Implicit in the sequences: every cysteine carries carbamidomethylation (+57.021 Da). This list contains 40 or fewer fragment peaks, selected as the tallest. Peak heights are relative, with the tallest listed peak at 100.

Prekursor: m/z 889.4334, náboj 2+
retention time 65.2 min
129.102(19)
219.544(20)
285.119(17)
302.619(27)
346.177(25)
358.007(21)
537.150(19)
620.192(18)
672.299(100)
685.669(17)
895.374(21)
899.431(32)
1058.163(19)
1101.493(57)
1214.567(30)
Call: TLMFAISDGAVPNNDGR
Posterior probability: 0.90
Lower-ranked matches: none close
Theoretical neutral mass: 1776.8465 Da
Matched intensity: 55%
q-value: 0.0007
Observed mass: 1776.852 Da
Residues the ladder does not order: T1-M3, F4-A5, S7-D8, G9-V11, P12-R17
Peak annotations:
| m/z | ion |
|---|---|
| 672.299 | y6 |
| 899.431 | y9 |
| 1101.493 | y11 |
| 1214.567 | y12 |
| 346.177 | b3 |

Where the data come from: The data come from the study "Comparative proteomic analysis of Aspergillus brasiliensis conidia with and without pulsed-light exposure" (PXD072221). Species: Aspergillus brasiliensis CBS 101740. The sample: strain: CBS 101740; material: conidia; treatment: untreated control; dose: 0 J/cm2. Proteins were subjected to digestion with trypsin. Measured on Q Exactive HF.